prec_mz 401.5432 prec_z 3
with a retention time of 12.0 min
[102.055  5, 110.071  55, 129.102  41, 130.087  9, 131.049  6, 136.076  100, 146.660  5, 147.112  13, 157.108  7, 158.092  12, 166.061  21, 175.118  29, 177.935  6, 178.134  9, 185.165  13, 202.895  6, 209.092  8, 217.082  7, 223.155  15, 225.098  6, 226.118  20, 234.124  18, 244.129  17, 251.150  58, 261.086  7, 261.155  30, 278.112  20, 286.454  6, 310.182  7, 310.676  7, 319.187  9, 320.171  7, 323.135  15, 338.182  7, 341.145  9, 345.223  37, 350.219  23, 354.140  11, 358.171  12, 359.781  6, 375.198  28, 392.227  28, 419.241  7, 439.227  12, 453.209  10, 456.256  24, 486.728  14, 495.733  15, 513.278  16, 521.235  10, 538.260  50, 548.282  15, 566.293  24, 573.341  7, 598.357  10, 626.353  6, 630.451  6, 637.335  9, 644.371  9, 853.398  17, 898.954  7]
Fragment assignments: y1 147.112, y2 261.155, y3 375.198, y4 538.260, y5 637.335, y7 853.398, y8(2+) 495.733, b3 350.219, b5 566.293, y1-H2O 129.102, y1-NH3 130.087, y2-NH3 244.129, y3-NH3 358.171, y4-NH3 521.235, y8-H2O(2+) 486.728, b4-H2O 419.241, b5-H2O 548.282, a2 185.165, int SE 217.082, int LH-CO 223.155, int HS 225.098, int LH 251.150, int YN 278.112, int LHS-H2O 320.171, int LHS 338.182, int HSE 354.140, int HSEV 453.209, immonium E 102.055, immonium H 110.071, immonium Y 136.076
Sequences that fit:
- VLHSEVYNNK (secure, 99%)
PTMs: none
Monoisotopic mass: 1201.6091 Da
Bond coverage: 7 of 9

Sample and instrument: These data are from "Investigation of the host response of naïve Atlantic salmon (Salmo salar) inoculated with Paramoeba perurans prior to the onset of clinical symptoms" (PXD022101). Organism of origin: Salmo salar. Naive Atlantic salmon were challenged with the amoeba Paramoeba perurans, the cause of amoebic gill disease, and gill and serum were sampled from unchallenged controls and at 2, 3, 4, 7, 9, 11 and 14 days post-inoculation (four fish per timepoint). Label-free proteomics compared each timepoint with naive controls to characterise the early host immune response. This deposit holds serum runs only. Serum diluted in Tris/SDS buffer, reduced with DTT, FASP clean-up, iodoacetamide alkylation, trypsin digestion, C18 StageTip desalting; 60 min C18 nanoLC gradient, Q Exactive data-dependent top-12 HCD, label-free. The protein sample was treated with trypsin for digestion. For these measurements the instrument was Q Exactive and fragmentation was done by HCD.